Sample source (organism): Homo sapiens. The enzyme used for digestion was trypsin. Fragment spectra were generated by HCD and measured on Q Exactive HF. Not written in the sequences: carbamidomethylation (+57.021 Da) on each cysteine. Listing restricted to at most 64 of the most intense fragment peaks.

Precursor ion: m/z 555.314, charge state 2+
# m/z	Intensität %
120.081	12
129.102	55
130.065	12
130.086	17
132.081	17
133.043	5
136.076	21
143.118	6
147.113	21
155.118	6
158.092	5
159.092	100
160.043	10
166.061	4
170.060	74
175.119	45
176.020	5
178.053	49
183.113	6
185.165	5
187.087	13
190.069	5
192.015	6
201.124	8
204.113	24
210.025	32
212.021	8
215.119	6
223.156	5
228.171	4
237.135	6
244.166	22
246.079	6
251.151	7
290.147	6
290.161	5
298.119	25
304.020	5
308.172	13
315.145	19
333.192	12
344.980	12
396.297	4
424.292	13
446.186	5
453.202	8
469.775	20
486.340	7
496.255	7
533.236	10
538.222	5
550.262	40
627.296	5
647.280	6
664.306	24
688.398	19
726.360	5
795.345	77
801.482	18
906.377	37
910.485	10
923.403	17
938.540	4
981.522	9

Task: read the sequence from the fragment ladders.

For precursor m/z 555.314 and charge 2+: neutral mass 1108.613 Da.

y ions read from the C-terminal end; the starting point is water plus a proton (19.018):
y1 147.113: +128.095 = K
y2 333.192: +186.079 = W
y3 496.255: +163.063 = Y
y4 627.296: +131.041 = M
y5 726.360: +99.064 = V
y7 910.485: +184.125 = possibly A + L/I (order not shown)
y8 981.522: +71.037 = A
Last y -> MH+ (whole peptide): 128.10 = K

The steps fix KA[184.125]VMYWK, where a mass stands for residues that they leave open.

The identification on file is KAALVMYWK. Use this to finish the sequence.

The gap of 184.125 is AL, calculated 184.121.
Whole peptide: calculated 1108.610 Da, measured 1108.613.

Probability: 99%
Annotated peaks: 129.102 -> y1-H2O | 130.086 -> y1-NH3 | 136.076 -> immonium Y | 147.113 -> y1 | 159.092 -> immonium W | 183.113 -> b2-NH3 | 333.192 -> y2 | 496.255 -> y3 | 627.296 -> y4 | 726.360 -> y5 | 910.485 -> y7 | 981.522 -> y8
Likely co-fragmented peptide: WQMNPYDR [z=2] - 175.119 -> y1 | 290.147 -> y2 | 315.145 -> b2 | 446.186 -> b3 | 550.262 -> y4 | 664.306 -> y5 | 795.345 -> y6 | 923.403 -> y7